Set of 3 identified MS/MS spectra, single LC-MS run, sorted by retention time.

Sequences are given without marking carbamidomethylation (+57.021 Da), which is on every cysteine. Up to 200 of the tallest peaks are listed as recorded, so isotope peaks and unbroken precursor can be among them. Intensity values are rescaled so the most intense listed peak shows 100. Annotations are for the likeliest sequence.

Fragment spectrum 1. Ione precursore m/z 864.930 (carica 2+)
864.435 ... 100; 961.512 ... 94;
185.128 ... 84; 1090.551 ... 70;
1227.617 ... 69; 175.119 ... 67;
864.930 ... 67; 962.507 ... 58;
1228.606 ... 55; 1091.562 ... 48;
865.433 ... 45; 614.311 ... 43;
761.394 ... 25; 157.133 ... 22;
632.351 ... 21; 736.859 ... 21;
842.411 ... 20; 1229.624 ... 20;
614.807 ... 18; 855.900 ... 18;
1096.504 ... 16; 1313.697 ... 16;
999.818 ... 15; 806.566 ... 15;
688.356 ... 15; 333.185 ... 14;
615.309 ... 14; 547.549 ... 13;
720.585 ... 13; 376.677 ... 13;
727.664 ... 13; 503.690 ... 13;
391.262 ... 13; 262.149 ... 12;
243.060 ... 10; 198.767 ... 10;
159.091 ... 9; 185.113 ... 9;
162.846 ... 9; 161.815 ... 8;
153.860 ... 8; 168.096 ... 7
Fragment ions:
ion	m/z
a(2)+	157.133
immonium W	159.091
y(1)+	175.119
b(2)+	185.128
y(2)+	262.149
y(3)+	333.185
y(10)++	614.311
y(10)++ M+1	614.807
y(10)++ M+2	615.309
y(5)+	632.351
y(12)++	736.859
y(6)+	761.394
prec-NH3++	855.900
prec++	864.435
prec++ M+1	864.930
prec++ M+2	865.433
y(8)+	961.512
y(8)+ M+1	962.507
y(9)+	1090.551
y(9)+ M+1	1091.562
b(10)+	1096.504
y(10)+	1227.617
ID: ALANMHESLEWLASR picked at isotope +1
Confidence in the match: 90%
Next best: none in contention

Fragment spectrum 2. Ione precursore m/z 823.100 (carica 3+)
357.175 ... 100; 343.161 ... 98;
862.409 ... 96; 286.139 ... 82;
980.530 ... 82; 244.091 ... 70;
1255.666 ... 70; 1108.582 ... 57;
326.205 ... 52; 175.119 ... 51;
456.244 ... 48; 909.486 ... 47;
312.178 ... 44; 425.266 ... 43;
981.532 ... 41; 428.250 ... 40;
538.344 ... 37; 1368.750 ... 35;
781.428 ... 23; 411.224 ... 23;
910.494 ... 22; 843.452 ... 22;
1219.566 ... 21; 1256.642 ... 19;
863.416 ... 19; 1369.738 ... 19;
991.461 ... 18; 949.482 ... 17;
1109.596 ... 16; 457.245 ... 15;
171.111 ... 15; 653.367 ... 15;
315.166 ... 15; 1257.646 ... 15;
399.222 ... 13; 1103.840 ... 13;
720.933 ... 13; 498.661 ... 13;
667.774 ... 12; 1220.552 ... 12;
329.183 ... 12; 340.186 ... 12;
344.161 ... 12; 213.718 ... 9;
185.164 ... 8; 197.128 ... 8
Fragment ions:
ion	m/z
b(2)+	171.111
y(1)+	175.119
int QD	244.091
b(3)+	286.139
y(2)+	312.178
a(4)+	329.183
int GDAV	343.161
b(4)+	357.175
int DAVI	399.222
y(3)+	425.266
a(5)+	428.250
b(5)+	456.244
b(5)+ M+1	457.245
y(4)+	538.344
y(5)+	653.367
y(6)+	781.428
y(7)+	909.486
y(7)+ M+1	910.494
y(16)++	949.482
y(8)+	980.530
y(8)+ M+1	981.532
y(9)+	1108.582
y(10)+	1255.666
y(11)+	1368.750
ID: LGDAVIWGTGQLFQAQQDLLHR picked at isotope +1
Confidence in the match: 90%
Next best: none in contention

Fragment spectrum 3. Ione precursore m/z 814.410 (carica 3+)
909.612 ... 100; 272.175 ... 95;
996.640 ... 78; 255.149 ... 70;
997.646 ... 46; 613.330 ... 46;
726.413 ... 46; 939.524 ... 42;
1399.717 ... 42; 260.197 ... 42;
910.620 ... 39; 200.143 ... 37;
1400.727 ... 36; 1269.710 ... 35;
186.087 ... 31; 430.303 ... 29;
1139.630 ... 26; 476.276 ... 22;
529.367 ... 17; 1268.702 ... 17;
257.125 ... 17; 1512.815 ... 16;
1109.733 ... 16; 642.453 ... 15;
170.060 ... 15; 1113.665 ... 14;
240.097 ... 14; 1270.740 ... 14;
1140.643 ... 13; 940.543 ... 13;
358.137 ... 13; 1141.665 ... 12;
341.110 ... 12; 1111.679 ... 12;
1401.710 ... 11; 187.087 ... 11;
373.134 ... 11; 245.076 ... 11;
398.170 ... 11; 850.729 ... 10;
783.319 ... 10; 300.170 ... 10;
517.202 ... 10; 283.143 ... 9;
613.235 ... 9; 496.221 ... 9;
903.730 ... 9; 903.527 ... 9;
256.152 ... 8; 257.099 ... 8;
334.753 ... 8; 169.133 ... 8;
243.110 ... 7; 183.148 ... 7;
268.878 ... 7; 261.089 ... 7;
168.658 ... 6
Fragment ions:
ion	m/z
y(2)+	260.197
a(2)+	272.175
b(2)+	300.170
int DEQ	373.134
y(4)+	476.276
y(5)+	613.330
y(6)+	726.413
b(6)-NH3+	783.319
y(8)+	939.524
y(10)+	1139.630
y(10)+ M+1	1140.643
y(11)+	1268.702
y(11)+ M+1	1269.710
y(12)+	1399.717
y(12)+ M+1	1400.727
y(13)+	1512.815
ID: WLDEQQQIMESLNVLHSELK picked at isotope +1
Confidence in the match: 85%
Next best: none in contention

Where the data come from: Organism(s): Homo sapiens. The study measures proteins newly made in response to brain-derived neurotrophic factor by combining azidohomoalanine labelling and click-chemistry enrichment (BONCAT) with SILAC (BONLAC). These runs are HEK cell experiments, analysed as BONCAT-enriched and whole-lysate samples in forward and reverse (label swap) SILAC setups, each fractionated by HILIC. Conditions of this sample: material: cultured cells; fraction: HILIC fraction 11. The peptides come from proteins digested with trypsin. The data were collected using HCD fragmentation.